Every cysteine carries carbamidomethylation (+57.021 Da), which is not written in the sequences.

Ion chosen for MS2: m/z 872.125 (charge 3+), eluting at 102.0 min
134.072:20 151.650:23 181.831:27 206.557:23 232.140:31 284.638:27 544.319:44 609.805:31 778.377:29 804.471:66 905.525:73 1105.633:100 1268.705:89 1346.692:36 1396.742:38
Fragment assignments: 232.140: y2, 544.319: y5, 609.805: b11(2+), 778.377: b7, 804.471: y7, 905.525: y8, 1105.633: y10, 1268.705: y11, 1346.692: b12, 1396.742: y12
ID: KQFDSATLQQAQYSLTFLQALGR [90%]
PTMs: none
Calculated mass: 2613.3551 Da
Share of listed intensity explained: 82%
Bonds covered: 8 of 22
Species: Toxoplasma gondii
Stretches of unproven order: K1-T7, L8-A11, S14-L15, F17-L18, Q19-L21, G22-R23

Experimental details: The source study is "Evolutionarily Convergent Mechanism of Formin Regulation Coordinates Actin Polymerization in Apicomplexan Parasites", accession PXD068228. Biological source: Toxoplasma gondii ME49. Conditions of this sample: strain: ME49; extract: in-gel tryptic digest. Digestion: trypsin. Data were collected on Orbitrap Eclipse.